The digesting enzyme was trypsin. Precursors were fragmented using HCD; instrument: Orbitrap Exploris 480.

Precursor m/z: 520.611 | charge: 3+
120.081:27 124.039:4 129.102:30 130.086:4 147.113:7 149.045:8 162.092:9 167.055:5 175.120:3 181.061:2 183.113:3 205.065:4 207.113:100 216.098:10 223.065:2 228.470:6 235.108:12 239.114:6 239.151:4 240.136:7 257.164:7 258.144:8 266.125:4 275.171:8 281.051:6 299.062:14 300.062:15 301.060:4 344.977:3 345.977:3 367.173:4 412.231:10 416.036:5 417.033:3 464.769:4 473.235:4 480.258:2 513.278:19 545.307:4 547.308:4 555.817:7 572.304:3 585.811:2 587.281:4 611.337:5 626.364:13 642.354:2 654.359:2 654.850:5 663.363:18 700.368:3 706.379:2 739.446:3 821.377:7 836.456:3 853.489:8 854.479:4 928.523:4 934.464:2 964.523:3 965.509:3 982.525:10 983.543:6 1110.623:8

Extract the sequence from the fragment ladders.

Precursor m/z = 520.611, charge = 3+, neutral mass = 1558.811 Da.

y ladder, starting at 19.018 for water plus a proton, read from the C-terminus:
y1 147.113: +128.095 = K
y2 275.171: +128.058 = Q
y3 412.231: +137.060 = H
y4 513.278: +101.047 = T
y5 626.364: +113.086 = L/I
y6 739.446: +113.082 = L/I
y7 853.489: +114.043 = N
y8 982.525: +129.036 = E
y9 1110.623: +128.098 = K
What remains between the final y ion and the whole peptide (MH+)? 449.20 = residues left unassigned

Stepping through the b ions from the N-terminus, beginning from a proton (1.007):
b2 235.108: +234.101 = possibly A + Y, or F + S, or H + P
b? 821.377: +586.269 = residues left unassigned
b? 934.464: +113.087 = L/I

The complement of y 1110.623 lies 215.09 from b 235.108: possibly N + T, or Q + S

Partial sequence: {234.101}{215.09}KENLLTHQK. Read L as L or I.

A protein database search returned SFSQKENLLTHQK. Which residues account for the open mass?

SF accounts for the 234.101 gap (calc. 234.100).
SQ accounts for the 215.09 gap (calc. 215.091).
Calculated mass 1558.810 Da; observed 1558.811 Da.

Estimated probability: 0.99
Ion assignments:
120.081,immonium F
129.102,y1-H2O
130.086,y1-NH3
147.113,y1
207.113,a2
216.098,internal-SQ
235.108,b2
239.114,internal-TH
258.144,y2-NH3
266.125,internal-HQ
275.171,y2
367.173,internal-THQ
412.231,y3
473.235,internal-SQKE
480.258,internal-LTHQ
513.278,y4
547.308,y9-NH3²⁺
555.817,y9²⁺
611.337,y10-NH3²⁺
626.364,y5
654.359,y11-H2O²⁺
654.850,y11-NH3²⁺
663.363,y11²⁺
739.446,y6
821.377,b7
836.456,y7-NH3
853.489,y7
934.464,b8
964.523,y8-H2O
965.509,y8-NH3
982.525,y8
1110.623,y9